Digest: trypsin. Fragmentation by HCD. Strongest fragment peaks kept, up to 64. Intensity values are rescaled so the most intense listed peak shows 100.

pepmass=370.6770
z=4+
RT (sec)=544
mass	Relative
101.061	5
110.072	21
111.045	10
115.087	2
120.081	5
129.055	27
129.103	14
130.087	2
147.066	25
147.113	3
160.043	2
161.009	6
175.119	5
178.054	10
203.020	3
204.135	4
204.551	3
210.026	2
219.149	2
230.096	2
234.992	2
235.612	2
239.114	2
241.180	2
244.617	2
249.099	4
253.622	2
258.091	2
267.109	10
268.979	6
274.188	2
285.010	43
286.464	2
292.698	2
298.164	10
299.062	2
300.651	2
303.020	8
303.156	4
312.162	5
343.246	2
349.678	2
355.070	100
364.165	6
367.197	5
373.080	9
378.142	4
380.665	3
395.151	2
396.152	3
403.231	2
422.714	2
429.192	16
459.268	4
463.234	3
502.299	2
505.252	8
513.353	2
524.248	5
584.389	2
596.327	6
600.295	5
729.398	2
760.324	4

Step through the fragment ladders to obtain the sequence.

Neutral mass 1478.679 Da (precursor m/z 370.6770, 4+).

Starting from water plus a proton (19.018), the y series reads from the C-terminus:
y1 147.113: +128.095 = K
y2 204.135: +57.022 = G
y3 364.165: +160.030 = C(+57.02)
y4 463.234: +99.069 = V
y5 600.295: +137.061 = H
y6 760.324: +160.029 = C(+57.02)
The whole peptide (MH+) lies 719.36 above the last y ion, matching a gap, left open

b-ion ladder, read starting at the N-terminus, from a single proton (1.007):
b2 267.109: +266.102 = possibly E + H
b3 396.152: +129.043 = E
b4 524.248: +128.096 = K

From b 524.248, y 760.324 and the neutral mass: 196.12 = possibly P + V

From these steps alone: <gap 266.102>EK<gap 196.12>C(+57.02)HVC(+57.02)GK.

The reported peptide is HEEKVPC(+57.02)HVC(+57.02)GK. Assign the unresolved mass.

266.102 = HE (calculated 266.102)
196.12 = VP (calculated 196.121)
Peptide mass: 1478.676 Da (calculated).

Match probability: 99%
Annotated peaks: 110.072 -> imm(H), 129.103 -> y1-H2O, 130.087 -> y1-NH3, 147.113 -> y1, 204.135 -> y2, 239.114 -> a2, 249.099 -> b2-H2O, 253.622 -> b4-H2O^2+, 267.109 -> b2, 286.464 -> y7^3+, 300.651 -> y5^2+, 303.156 -> b5-H2O^2+, 312.162 -> b5^2+, 364.165 -> y3, 378.142 -> b3-H2O, 380.665 -> y6^2+, 395.151 -> PC(+57.02)H internal, 396.152 -> b3, 429.192 -> y7^2+, 463.234 -> y4, 524.248 -> b4, 600.295 -> y5, 760.324 -> y6